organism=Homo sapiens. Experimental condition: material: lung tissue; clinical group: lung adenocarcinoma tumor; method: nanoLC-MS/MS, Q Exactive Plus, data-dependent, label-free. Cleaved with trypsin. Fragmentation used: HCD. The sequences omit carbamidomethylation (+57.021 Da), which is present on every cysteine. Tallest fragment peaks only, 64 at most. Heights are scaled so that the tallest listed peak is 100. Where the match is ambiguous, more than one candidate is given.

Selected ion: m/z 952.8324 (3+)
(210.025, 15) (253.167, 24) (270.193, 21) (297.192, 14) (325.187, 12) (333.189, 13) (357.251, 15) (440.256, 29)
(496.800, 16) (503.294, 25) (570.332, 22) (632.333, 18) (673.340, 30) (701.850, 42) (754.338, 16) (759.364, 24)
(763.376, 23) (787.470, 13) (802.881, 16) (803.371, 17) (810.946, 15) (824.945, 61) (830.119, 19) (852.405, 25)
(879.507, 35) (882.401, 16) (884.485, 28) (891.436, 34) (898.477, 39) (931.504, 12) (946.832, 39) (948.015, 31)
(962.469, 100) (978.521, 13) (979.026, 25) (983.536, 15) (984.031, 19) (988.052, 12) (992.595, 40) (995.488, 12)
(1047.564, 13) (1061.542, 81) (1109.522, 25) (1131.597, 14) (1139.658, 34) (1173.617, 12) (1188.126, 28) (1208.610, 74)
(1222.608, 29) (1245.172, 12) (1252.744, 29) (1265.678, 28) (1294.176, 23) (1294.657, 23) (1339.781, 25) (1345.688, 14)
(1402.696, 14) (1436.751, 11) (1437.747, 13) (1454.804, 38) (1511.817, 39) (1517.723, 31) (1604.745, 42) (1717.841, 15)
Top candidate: LRPGSPSLALFLSN(deam)GHFVAQMEGLGTR, high
Modifications: deamidation on N14; Mass error: +0.0 ppm; Intensity explained: 69%; Backbone bonds with an ion: 16 of 26; From protein: Laminin subunit alpha-5 (LAMA5, O15230); Residues: 3385-3411; Stretches of unproven order: L1-R2, P3-A9, G23-L24, G25-R27
Annotation: b2-NH3 at 253.167, b2 at 270.193, y3 at 333.189, b9^2 at 440.256, b10^2 at 496.800, y5 at 503.294, b11^2 at 570.332, y6 at 632.333, y12^2 at 673.340, y13^2 at 701.850, y14^2 at 759.364, y7 at 763.376, y15^2 at 802.881, b16^2 at 824.945, b9 at 879.507, y8 at 891.436, b17^2 at 898.477, precursor-H2O^3 at 946.832, b18^2 at 948.015, y9 at 962.469, b19^2 at 983.536, b19^2 isotope at 984.031, b10 at 992.595, b20^2 at 1047.564, y10 at 1061.542, b11 at 1139.658, y11 at 1208.610, b12 at 1252.744, b13 at 1339.781, y13 at 1402.696, b14 at 1454.804, b15 at 1511.817, y14 at 1517.723, y15 at 1604.745, y16 at 1717.841